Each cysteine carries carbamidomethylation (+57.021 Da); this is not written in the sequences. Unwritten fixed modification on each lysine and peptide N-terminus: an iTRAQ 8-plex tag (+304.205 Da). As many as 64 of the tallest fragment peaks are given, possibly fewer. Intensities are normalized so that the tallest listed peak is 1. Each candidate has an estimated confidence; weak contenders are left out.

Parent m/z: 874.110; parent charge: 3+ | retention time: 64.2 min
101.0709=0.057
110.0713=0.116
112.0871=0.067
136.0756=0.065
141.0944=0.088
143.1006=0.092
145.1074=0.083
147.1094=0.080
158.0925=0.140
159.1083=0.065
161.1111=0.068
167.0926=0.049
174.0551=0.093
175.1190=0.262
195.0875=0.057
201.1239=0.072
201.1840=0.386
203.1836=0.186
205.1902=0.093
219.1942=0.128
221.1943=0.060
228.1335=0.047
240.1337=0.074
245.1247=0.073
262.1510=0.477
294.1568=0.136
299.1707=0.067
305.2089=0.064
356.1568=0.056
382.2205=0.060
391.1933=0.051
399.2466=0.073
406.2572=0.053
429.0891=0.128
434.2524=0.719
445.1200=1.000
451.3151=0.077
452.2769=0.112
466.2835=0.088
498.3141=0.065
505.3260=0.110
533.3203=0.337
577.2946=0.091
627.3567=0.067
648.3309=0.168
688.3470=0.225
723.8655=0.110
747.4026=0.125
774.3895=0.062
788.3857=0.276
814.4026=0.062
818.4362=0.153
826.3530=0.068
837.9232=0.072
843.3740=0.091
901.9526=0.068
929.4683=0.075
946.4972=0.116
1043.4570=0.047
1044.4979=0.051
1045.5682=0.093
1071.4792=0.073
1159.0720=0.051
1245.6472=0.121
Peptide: EVPGRAW[+31.9898]QDAEVQAVASVESR
Certainty: 85%
Other possibilities: something else, 15%
Modifications: dioxidation on W7
Backbone bonds with an ion: 13 of 20
Measured neutral mass: 2619.308 Da
Residues the ladder does not order: P3-D9, S17-V18
Ion assignments:
101.0709=0.057 immonium Q
110.0713=0.116 ?
112.0871=0.067 immonium R-NH3
136.0756=0.065 ?
141.0944=0.088 ?
143.1006=0.092 ?
145.1074=0.083 ?
147.1094=0.080 ?
158.0925=0.140 y1-NH3
159.1083=0.065 ?
161.1111=0.068 ?
167.0926=0.049 ?
174.0551=0.093 ?
175.1190=0.262 y1
195.0875=0.057 ?
201.1239=0.072 ?
201.1840=0.386 ?
203.1836=0.186 ?
205.1902=0.093 ?
219.1942=0.128 ?
221.1943=0.060 ?
228.1335=0.047 int VQ
240.1337=0.074 ?
245.1247=0.073 y2-NH3
262.1510=0.477 y2
294.1568=0.136 ?
299.1707=0.067 int VQA
305.2089=0.064 whole tag
356.1568=0.056 ?
382.2205=0.060 int PGRA
391.1933=0.051 y3
399.2466=0.073 ?
406.2572=0.053 a1
429.0891=0.128 ?
434.2524=0.719 b1
445.1200=1.000 ?
451.3151=0.077 ?
452.2769=0.112 ?
466.2835=0.088 ?
498.3141=0.065 ?
505.3260=0.110 a2
533.3203=0.337 b2
577.2946=0.091 y5
627.3567=0.067 ?
648.3309=0.168 y6
688.3470=0.225 b9 2+
723.8655=0.110 b10 2+
747.4026=0.125 y7
774.3895=0.062 ?
788.3857=0.276 b11 2+
814.4026=0.062 ?
818.4362=0.153 y8
826.3530=0.068 ?
837.9232=0.072 b12 2+
843.3740=0.091 ?
901.9526=0.068 b13 2+
929.4683=0.075 y9-NH3
946.4972=0.116 y9
1043.4570=0.047 ?
1044.4979=0.051 y19 2+
1045.5682=0.093 y10
1071.4792=0.073 ?
1159.0720=0.051 ?
1245.6472=0.121 y12

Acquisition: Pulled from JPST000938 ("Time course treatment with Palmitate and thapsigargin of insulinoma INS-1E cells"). The sample derives from Rattus rattus. Sample conditions: material: INS-1E insulinoma cells; strain: INS-1E. The enzyme used for digestion was trypsin. Mass spectrometer LTQ Orbitrap Velos, fragmentation HCD.